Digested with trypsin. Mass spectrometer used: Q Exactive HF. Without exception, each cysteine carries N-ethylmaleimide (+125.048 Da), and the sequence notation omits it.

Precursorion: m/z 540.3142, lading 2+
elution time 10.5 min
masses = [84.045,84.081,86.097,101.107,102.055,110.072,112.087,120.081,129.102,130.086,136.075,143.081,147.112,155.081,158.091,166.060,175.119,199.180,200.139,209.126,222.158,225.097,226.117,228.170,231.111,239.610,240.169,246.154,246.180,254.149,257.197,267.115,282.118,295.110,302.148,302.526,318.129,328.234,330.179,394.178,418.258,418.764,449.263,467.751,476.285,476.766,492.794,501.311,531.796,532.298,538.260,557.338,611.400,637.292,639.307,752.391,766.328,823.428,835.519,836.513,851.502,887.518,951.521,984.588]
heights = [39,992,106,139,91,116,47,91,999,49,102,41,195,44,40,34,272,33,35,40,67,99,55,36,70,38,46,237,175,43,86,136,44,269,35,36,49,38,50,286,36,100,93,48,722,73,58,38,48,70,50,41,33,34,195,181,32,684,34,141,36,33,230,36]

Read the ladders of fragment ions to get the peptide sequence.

Neutral mass 1078.614 Da (precursor m/z 540.3142, 2+).

y series from the C-terminal end, starting value H2O + H+ (19.018):
y1 175.119: +156.101 = R
y ion 538.260: +363.141 = a gap, not read here
y ion 639.307: +101.047 = T
y ion 752.391: +113.084 = L/I
y ion 823.428: +71.037 = A
y ion 951.521: +128.093 = K
Last y -> MH+ (whole peptide): 128.10 = K

b series, N-terminal end first, starting from the mass of a proton (1.007):
b2 257.197: +256.190 = tentatively K + K
b3 328.234: +71.037 = A

Sequence with mass gaps: KKALT[gap 363.141]R. Any L could be I.

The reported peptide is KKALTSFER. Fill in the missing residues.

SFE weighs 363.143, for the gap of 363.141.
The peptide's calculated mass is 1078.613 Da.

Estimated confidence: 99%
Peak assignments: y1 +R = 175.119; y4 +SFE = 538.260; y5 +T = 639.307; y6 +L = 752.391; y7 +A = 823.428; y8 +K = 951.521; b2 +KK = 257.197; b3 +A = 328.234; y1-NH3 = 158.091; y8-NH3(2+) = 467.751; b2-NH3 = 240.169; a1 = 101.107; precursor-NH3(2+) = 531.796; imm(E-H2O) = 84.045; imm(K-NH3) = 84.081; imm(L/I) = 86.097; imm(E) = 102.055; imm(R-NH3) = 112.087; imm(F) = 120.081